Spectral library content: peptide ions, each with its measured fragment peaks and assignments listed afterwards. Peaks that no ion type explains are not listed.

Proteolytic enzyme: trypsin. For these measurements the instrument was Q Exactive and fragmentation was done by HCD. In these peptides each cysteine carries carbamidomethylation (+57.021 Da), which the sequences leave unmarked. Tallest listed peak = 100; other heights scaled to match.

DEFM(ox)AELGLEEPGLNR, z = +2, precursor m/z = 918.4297
<pre>
120.081 / 36 = imm F;
175.118 / 11 = y1;
191.084 / 4 = internal M(ox)A-CO;
217.081 / 6 = a2;
219.079 / 9 = internal M(ox)A;
245.077 / 26 = b2;
289.161 / 9 = y2;
295.110 / 14 = internal FM(ox);
348.120 / 11 = internal M(ox)AE;
366.146 / 7 = internal FM(ox)A;
392.145 / 28 = b3;
406.140 / 7 = internal EFM(ox)-H2O;
424.153 / 3 = internal EFM(ox);
459.261 / 5 = y4;
461.204 / 3 = internal M(ox)AEL;
495.189 / 8 = internal EFM(ox)A;
521.171 / 7 = b4-H2O;
539.177 / 19 = b4;
539.289 / 10 = y5-NH3;
556.319 / 99 = y5;
592.210 / 4 = b5-H2O;
610.219 / 15 = b5;
667.352 / 4 = y6-H2O;
675.258 / 10 = b6-CH4SO;
685.362 / 27 = y6;
711.267 / 3 = a6;
721.254 / 3 = b6-H2O;
739.257 / 8 = b6;
788.342 / 4 = b7-CH4SO;
796.398 / 3 = y14(2+);
814.404 / 30 = y7;
909.358 / 3 = b8;
927.482 / 19 = y8;
966.487 / 3 = y9-H2O;
967.477 / 3 = y9-NH3;
984.509 / 100 = y9;
1022.436 / 3 = b9;
1097.592 / 49 = y10;
1208.630 / 4 = y11-H2O;
1226.633 / 24 = y11;
1297.665 / 28 = y12;
1380.714 / 4 = y13-CH4SO
</pre>
Estimated confidence: high, 99%